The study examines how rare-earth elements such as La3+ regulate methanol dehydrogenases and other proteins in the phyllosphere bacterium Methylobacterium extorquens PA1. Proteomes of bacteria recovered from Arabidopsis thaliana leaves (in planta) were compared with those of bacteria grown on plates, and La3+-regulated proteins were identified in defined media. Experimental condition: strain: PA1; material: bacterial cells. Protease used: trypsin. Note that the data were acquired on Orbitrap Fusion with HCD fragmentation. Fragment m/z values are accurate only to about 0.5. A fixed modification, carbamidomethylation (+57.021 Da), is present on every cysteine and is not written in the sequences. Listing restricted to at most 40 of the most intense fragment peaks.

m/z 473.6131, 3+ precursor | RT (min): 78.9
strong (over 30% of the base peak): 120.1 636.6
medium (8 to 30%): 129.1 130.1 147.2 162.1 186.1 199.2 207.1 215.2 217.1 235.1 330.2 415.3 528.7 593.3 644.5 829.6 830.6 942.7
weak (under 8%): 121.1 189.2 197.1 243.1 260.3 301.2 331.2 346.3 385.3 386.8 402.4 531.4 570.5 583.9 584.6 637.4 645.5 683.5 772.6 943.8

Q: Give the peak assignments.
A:
ion	m/z
y1 +K	147.2
y2 +L	260.3
y4 +AA	402.4
y5 +E	531.4
y6 +L	644.5
y7 +K	772.6
y7++	386.8
y8 +G	829.6
y8++	415.3
y9 +I	942.7
y10++ +L	528.7
y11++ +E	593.3
y12++ +S	636.6
b2 +FS	235.1
y2-NH3	243.1
y4-NH3	385.3
b3-H2O	346.3
a2	207.1
imm. F	120.1
y6 isotope	645.5
y8 isotope	830.6
y9 isotope	943.8

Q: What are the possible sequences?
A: {"FSELIGKLEAALK": "99%"}

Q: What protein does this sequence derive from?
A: RNA polymerase sigma factor (ecfG, A0A1S1P3C6), residues 50 to 62.